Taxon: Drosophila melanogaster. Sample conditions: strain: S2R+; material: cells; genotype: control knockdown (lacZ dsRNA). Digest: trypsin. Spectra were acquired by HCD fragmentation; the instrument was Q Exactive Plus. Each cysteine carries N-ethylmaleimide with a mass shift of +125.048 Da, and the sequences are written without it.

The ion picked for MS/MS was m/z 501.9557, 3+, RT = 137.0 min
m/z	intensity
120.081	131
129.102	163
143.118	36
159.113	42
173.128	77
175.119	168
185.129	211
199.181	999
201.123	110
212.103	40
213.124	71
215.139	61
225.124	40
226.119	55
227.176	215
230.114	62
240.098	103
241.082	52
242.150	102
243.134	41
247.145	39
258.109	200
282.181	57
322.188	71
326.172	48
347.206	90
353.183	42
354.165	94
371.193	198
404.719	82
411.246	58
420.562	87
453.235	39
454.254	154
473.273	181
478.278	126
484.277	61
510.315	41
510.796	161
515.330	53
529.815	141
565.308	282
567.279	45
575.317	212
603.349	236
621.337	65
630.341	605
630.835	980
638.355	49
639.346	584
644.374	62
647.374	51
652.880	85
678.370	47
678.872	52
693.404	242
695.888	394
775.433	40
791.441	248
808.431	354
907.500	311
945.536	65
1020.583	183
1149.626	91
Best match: IIQEIVDKSGVFR
P(correct): 0.99
Modified residues: none
Molecular formula: C68H114N18O20
Error: -0.3 ppm
Cleavages seen: 11 of 12
Taxon: Drosophila melanogaster
Precursor neutral mass: 1502.845 Da
Annotated peaks:
120.081 → immonium F
175.119 → y1
199.181 → a2
215.139 → int EI-CO
225.124 → int EI-H2O
227.176 → b2
230.114 → int QE-CO
240.098 → int QE-H2O
242.150 → int IQ
243.134 → int EI
247.145 → int VF
258.109 → int QE
322.188 → y2
347.206 → y6(2+)
353.183 → int IQE-H2O
371.193 → int IQE
404.719 → y7(2+)
454.254 → y8(2+)
478.278 → y4
484.277 → b4
510.796 → y9(2+)
565.308 → y5
575.317 → y10(2+)
630.341 → y11-H2O(2+)
630.835 → y11-NH3(2+)
639.346 → y11(2+)
693.404 → y6
695.888 → y12(2+)
808.431 → y7
907.500 → y8
1020.583 → y9
1149.626 → y10
Apparently also in the isolation window: LSVFLGLQHVHVR, 3+, precursor 502.30. Ions: b2 201.123, y3 411.246, y4 510.315, y5 647.374, y6 775.433, y8 945.536